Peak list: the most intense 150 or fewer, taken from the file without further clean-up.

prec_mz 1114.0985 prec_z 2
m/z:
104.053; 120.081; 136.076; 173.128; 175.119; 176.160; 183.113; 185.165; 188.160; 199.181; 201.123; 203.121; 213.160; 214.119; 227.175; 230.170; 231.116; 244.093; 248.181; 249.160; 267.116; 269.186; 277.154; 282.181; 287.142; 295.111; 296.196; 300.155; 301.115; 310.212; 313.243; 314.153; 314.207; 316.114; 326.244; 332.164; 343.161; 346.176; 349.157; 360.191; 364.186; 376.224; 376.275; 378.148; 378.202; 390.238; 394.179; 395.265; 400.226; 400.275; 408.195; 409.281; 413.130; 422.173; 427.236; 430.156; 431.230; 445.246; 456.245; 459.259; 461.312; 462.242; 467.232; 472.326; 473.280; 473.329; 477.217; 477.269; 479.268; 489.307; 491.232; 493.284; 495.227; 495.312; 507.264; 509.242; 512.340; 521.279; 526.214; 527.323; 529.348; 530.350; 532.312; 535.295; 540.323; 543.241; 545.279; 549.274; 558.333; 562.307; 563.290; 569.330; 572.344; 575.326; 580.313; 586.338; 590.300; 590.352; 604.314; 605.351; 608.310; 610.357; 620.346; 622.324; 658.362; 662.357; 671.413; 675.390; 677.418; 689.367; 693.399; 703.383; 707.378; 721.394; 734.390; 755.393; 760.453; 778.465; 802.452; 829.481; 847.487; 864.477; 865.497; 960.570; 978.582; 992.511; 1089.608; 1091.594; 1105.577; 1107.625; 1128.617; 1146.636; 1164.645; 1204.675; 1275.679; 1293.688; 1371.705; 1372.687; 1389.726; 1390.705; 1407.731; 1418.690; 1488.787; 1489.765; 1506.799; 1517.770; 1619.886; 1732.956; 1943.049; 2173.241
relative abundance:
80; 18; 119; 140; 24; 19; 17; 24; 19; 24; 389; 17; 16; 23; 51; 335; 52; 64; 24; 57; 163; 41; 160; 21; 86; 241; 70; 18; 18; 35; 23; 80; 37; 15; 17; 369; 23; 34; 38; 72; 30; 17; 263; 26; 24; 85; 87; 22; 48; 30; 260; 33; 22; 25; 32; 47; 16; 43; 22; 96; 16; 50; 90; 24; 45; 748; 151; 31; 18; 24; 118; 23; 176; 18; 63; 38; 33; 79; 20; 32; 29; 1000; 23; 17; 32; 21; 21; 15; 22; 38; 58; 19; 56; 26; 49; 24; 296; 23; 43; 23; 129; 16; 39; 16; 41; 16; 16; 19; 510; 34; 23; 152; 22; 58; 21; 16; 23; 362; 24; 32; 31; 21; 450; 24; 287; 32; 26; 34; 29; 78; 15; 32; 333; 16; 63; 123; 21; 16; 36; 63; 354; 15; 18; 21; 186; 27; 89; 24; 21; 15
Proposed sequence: TVMYLLVNEGELSTFGPK[+229.1629] [99%]
Modified residues: a TMT 6/10/11-plex tag on K18
Chemical formula: C99[13C]4H164N21[15N]O30S
Monoisotopic mass: 2226.1809 Da
Error: +0.7 ppm
Explained intensity: 80%
Order not shown by the fragments: T1-V2
What each peak is: y1 at 376.275, y2 at 473.329, y3 at 530.350, y4 at 677.418, y5 at 778.465, y6 at 865.497, y7 at 978.582, y8 at 1107.625, y9 at 1164.645, y10 at 1293.688, y11 at 1407.731, y12 at 1506.799, y13 at 1619.886, y14 at 1732.956, b2 at 201.123, b3 at 332.164, b4 at 495.227, b5 at 608.310, b6 at 721.394, y3-H2O at 512.340, y5-H2O at 760.453, y6-H2O at 847.487, y7-H2O at 960.570, y8-H2O at 1089.608, y9-H2O at 1146.636, y10-H2O at 1275.679, y11-H2O at 1389.726, y11-NH3 at 1390.705, y12-H2O at 1488.787, y12-NH3 at 1489.765, b2-H2O at 183.113, b3-H2O at 314.153, b4-H2O at 477.217, b5-H2O at 590.300, b6-H2O at 703.383, b7-H2O at 802.452, a2 at 173.128, a4 at 467.232, a5 at 580.313, a6 at 693.399, parent-NH3++ at 1105.577, int LV-CO at 185.165, int LL-CO at 199.181, int VM-CO at 203.121, int LV at 213.160, int VN at 214.119, int LL at 227.175, int VM at 231.116, int NE at 244.093, int YL-CO at 249.160, int MY-CO at 267.116, int YL at 277.154, int MY at 295.111, int GEL at 300.155, int NEG at 301.115, int EGE at 316.114, int LLV at 326.244, int VNE at 343.161, int YLL at 390.238, int VMY at 394.179, int MYL at 408.195, int NEGE at 430.156, int LVNE at 456.245, int YLLV at 489.307, int VMYL at 507.264, int MYLL at 521.279, immonium M at 104.053, immonium F at 120.081, immonium Y at 136.076, intact tag at 230.170

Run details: Taxon: Staphylococcus aureus. Two-dimensional thermal proteome profiling (temperature and ticagrelor concentration) was used to find proteins whose stability or abundance changes when Staphylococcus aureus lysate or live cells are exposed to the antiplatelet drug ticagrelor. This was part of a study of drug combinations in Gram-positive bacteria, where ticagrelor synergised with cationic antibiotics. Recorded for this sample: tmt mix: ticagrelor doses and temperatures (2D thermal proteome profiling). Proteolysis was carried out with trypsin. For these measurements the instrument was Q Exactive.